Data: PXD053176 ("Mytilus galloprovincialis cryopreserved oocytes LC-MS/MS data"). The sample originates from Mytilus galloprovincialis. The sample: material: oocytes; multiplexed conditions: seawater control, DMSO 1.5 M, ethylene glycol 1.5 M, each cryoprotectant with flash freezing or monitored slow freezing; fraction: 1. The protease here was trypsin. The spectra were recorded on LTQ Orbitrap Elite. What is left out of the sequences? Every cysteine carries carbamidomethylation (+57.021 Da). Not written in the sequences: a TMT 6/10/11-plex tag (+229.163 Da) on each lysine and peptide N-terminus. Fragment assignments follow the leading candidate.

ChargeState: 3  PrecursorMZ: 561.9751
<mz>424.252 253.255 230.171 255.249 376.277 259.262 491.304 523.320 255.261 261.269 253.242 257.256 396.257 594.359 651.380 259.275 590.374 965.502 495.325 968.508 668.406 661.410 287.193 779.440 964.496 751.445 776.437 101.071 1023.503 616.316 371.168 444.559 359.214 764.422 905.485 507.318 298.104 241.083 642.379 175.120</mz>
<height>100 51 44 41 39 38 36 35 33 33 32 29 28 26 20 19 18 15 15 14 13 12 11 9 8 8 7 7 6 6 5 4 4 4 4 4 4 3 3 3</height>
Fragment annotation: {"y1 +K": 376.277, "y2 +D": 491.304, "y3 +V": 590.374, "y4 +A": 661.410, "y5 +D": 776.437, "y6 +E": 905.485, "b1 +G": 287.193, "b2 +H": 424.252, "b3 +V": 523.320, "b4 +A": 594.359, "b5 +G": 651.380, "b6 +Q": 779.440, "b8 +ED": 1023.503, "a2": 396.257, "a3": 495.325, "a6": 751.445, "immonium Q": 101.071, "cleaved tag": 230.171}
Possible peptides:
1. GHVAGQEDAVDK (0.99)
Modified residues: only the fixed ones
Elemental formula: C66[13C]8H120N18[15N]2O24
Theoretical neutral mass: 1682.8993 Da
Mass error: +2.4 ppm
Cleavages seen: 11 of 11
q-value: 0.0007
Protein's organism: Mytilus galloprovincialis
Observed mass: 1682.903 Da